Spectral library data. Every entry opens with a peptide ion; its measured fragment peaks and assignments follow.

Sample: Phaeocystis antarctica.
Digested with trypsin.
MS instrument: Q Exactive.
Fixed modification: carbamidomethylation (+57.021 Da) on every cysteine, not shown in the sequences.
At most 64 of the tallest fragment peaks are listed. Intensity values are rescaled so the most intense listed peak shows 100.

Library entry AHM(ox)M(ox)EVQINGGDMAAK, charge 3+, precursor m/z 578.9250
(120.080 5)
(129.102 32) "y1-H2O"
(130.086 13) "y1-NH3"
(136.075 5)
(140.070 4)
(147.112 24) "y1"
(155.081 11)
(157.133 4)
(159.113 56)
(169.097 5)
(171.113 4)
(175.119 11)
(183.113 6)
(185.092 6)
(187.107 12)
(197.128 5)
(203.102 5)
(209.102 12) "b2"
(218.149 11) "y2"
(228.132 5)
(284.123 4)
(284.612 12)
(289.186 11) "y3"
(302.613 5)
(307.142 5)
(316.611 15) "b5^2"
(343.142 6)
(352.148 13)
(356.139 12) "b3"
(395.189 4)
(414.728 20)
(418.226 4)
(420.227 16) "y4"
(463.253 100)
(503.176 13) "b4"
(521.289 11)
(529.172 4)
(531.313 6)
(568.222 12)
(574.236 5)
(592.274 5) "y6"
(632.216 46) "b5"
(649.295 30) "y7"
(667.287 11) "b6-CH4SO"
(684.355 5)
(699.411 4)
(703.285 4) "a6"
(731.279 24) "b6"
(731.399 4)
(746.315 11) "y8-NH3"
(758.357 5)
(763.340 38) "y8"
(773.357 5)
(779.394 4)
(795.347 12) "b7-CH4SO"
(796.340 4)
(822.423 4)
(828.446 34)
(859.335 24) "b7"
(876.427 17) "y9"
(877.418 5)
(925.488 18)
(970.482 30)
(1058.495 11)
Confidence: very high

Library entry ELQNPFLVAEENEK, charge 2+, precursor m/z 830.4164
(120.081 40) "imm(F)"
(129.102 51) "y1-H2O"
(130.086 16) "y1-NH3"
(136.075 67)
(146.092 8)
(147.112 22) "y1"
(155.081 15)
(159.078 10)
(159.091 26)
(169.097 12)
(171.113 10)
(173.128 9)
(175.119 23)
(181.097 10)
(185.128 11)
(197.129 40)
(198.087 14)
(199.072 11)
(199.107 12)
(199.180 100)
(201.123 16)
(215.139 48) "a2"
(216.098 16)
(217.082 13)
(217.134 13)
(225.099 20)
(225.123 41) "b2-H2O"
(226.082 62)
(226.118 12)
(227.175 49)
(228.133 16)
(242.150 13)
(243.109 53)
(243.133 18) "b2"
(244.092 48)
(262.139 14)
(314.138 12)
(341.182 11)
(341.219 38)
(353.180 24) "b3-H2O"
(371.193 13) "b3"
(390.196 16) "y3"
(412.220 18)
(432.243 20)
(595.824 14)
(596.323 14)
(648.280 14) "y5"
(666.344 58)
(719.316 65) "y6"
(818.390 56) "y7"
(921.505 16)
(1048.509 17)
(1093.586 18)
(1175.600 85) "y10"
(1190.648 61)
(1245.620 16)
Confidence: very high

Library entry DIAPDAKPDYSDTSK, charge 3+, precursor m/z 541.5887
(129.102 31) "y1-H2O"
(130.086 4) "y1-NH3"
(136.076 4) "imm(Y)"
(141.102 8) "int(AP-CO)"
(147.113 6) "y1"
(155.118 1)
(156.102 6)
(169.097 2) "int(AP)"
(175.119 3)
(183.112 5)
(183.149 2)
(185.092 5) "int(PD-CO)"
(200.139 7) "int(AK)"
(201.123 100) "a2"
(213.086 16) "int(PD)"
(229.118 39) "b2"
(234.144 4) "y2"
(244.165 4)
(272.124 1)
(284.123 17) "int(APD)"
(297.155 1)
(300.155 2) "b3"
(327.167 2)
(335.192 8) "y3"
(355.161 5) "int(APDA)"
(376.148 1) "int(PDY)"
(379.207 17)
(394.210 2)
(412.217 5) "int(PDAK)"
(418.227 4)
(427.734 88)
(437.239 3)
(441.870 5) "y12^3"
(442.208 7) "y12^3 13C"
(450.220 1) "y4"
(456.702 2) "y8^2"
(461.238 6)
(461.734 1)
(483.255 3)
(520.751 1) "y9^2"
(537.248 3) "y5"
(547.269 4)
(556.266 2) "y10^2"
(578.208 3) "int(PDYSD)"
(593.291 4)
(611.299 6)
(613.778 3) "y11^2"
(614.280 3) "y11^2 13C"
(619.797 5)
(660.356 4)
(662.304 6) "y12^2"
(676.341 1)
(697.825 4) "y13^2"
(700.311 5) "y6"
(726.367 2)
(757.407 22)
(815.344 2) "y7"
(854.460 29)
(894.388 5) "y8-H2O"
(912.392 36) "y8"
(1040.489 2) "y9"
(1041.490 2) "y9 13C"
(1111.525 2) "y10"
(1226.549 2) "y11"
Confidence: very high